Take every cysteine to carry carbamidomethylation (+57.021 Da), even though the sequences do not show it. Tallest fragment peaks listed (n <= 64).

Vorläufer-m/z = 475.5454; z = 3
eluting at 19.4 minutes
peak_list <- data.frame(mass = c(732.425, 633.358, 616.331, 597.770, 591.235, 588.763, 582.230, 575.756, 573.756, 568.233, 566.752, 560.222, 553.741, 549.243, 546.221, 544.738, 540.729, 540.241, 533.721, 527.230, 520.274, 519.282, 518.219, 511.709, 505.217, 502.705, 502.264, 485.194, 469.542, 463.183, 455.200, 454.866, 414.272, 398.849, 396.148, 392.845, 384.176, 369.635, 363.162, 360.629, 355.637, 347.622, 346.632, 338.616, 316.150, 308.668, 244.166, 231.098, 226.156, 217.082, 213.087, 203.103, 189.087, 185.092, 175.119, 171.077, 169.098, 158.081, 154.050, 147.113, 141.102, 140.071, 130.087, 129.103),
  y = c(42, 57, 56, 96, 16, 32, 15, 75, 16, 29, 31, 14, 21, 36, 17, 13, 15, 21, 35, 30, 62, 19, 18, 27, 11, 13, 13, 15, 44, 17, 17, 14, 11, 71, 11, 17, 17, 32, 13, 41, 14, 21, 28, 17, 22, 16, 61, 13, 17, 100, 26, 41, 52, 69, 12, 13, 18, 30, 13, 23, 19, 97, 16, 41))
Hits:
1) ETPAATEAPSSTPK with a calcium ion in place of two protons (+37.947 Da) (unlocalised) (confidence 0.40)
Precursor neutral mass: 1423.614 Da
Peaks accounted for: y(1) = 147.113; y(2) = 244.166; y(5) = 519.282; y(6) = 616.331; y(6) 2+ = 308.668; y(11) 2+ = 549.243; y(12) 2+ = 597.770; y(12) 3+ = 398.849; b(2) = 231.098; y(1)-H2O = 129.103; y(1)-NH3 = 130.087; y(2)-H2O = 226.156; y(10)-NH3 2+ = 505.217; y(11)-H2O 2+ = 540.241; y(11)-NH3 2+ = 540.729; y(12)-H2O 2+ = 588.763; b(2)-H2O = 213.087; a(2) = 203.103; precursor-H2O 3+ = 469.542

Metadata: The sample was obtained from Homo sapiens. Conditions of this sample: material: lens fiber cells; extract: urea-insoluble fraction. Enzyme used for proteolysis: trypsin. Instrument = Q Exactive; fragmentation = HCD.